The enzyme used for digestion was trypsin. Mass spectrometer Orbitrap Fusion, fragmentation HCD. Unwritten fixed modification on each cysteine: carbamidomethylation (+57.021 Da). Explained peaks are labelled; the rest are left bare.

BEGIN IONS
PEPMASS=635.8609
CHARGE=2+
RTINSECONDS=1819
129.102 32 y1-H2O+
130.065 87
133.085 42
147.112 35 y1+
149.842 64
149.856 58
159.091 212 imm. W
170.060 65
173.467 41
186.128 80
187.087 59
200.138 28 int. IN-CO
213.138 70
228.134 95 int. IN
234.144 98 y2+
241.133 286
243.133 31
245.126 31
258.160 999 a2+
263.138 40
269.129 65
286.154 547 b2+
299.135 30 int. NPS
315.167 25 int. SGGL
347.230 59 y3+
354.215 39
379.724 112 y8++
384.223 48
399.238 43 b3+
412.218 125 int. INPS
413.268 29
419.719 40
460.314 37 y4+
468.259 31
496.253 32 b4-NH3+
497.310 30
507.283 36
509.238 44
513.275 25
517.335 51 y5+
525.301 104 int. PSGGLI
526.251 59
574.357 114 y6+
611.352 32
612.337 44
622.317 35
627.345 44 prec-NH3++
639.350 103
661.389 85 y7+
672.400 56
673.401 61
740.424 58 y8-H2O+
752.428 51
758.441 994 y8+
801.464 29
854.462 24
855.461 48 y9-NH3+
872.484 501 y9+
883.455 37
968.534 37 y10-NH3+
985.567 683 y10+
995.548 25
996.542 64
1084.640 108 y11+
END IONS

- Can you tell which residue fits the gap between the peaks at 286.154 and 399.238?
  The distance between the peaks is 113.084, which fits the residue mass of leucine or isoleucine (L/I), 113.084.

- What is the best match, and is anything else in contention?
  1. WVINPSGGLISK (99%)

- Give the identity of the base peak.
  The signal at m/z 258.160 is annotated a2+: the first 2 residues (WV), charge 1+, minus CO.